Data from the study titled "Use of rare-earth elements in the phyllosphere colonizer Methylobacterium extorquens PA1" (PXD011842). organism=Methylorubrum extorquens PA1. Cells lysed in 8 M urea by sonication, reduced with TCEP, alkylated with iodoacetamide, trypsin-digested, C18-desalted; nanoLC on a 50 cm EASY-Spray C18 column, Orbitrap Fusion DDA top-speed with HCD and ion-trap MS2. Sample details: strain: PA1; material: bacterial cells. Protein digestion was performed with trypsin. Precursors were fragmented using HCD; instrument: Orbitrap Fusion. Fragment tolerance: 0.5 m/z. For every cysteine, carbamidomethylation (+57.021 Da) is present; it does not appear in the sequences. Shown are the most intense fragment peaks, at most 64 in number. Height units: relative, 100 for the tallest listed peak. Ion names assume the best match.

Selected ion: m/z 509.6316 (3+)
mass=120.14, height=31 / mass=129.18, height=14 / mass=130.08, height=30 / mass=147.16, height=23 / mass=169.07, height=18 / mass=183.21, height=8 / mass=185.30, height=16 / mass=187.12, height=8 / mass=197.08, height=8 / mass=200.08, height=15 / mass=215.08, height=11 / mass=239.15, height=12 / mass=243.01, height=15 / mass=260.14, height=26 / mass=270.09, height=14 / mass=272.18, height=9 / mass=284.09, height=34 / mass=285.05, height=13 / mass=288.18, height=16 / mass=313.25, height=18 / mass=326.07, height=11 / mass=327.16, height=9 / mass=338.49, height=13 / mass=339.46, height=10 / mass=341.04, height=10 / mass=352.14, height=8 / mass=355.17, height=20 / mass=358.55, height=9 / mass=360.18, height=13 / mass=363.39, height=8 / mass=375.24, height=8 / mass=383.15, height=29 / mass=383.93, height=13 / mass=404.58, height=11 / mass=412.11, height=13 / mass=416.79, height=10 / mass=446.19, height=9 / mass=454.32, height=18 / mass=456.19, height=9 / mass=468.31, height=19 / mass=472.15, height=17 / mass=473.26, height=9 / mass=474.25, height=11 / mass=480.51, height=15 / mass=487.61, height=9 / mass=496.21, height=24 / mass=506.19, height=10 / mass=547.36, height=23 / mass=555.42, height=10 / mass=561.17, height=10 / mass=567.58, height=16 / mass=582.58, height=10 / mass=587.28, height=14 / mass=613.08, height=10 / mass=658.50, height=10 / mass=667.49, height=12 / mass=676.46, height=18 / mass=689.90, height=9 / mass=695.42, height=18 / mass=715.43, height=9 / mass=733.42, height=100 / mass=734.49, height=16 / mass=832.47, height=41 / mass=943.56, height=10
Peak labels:
ion	m/z
y1 +K	147.16
y2 +I	260.14
y3 +D	375.24
y4 +A	446.19
y5 +T	547.36
y6 +E	676.46
y7 +G	733.42
y8 +V	832.47
y8^2+	416.79
b3 +LGL	284.09
b4 +V	383.15
b7 +LAQ	695.42
y1-17	130.08
y7 isotope	734.49
Proposed sequence: LGLVLAQVGETADIK [99%]
PTMs: none
Error: +0.9 ppm
Explained intensity: 38%
Cleavages seen: 10 of 14
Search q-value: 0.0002
Observed mass: 1525.873 Da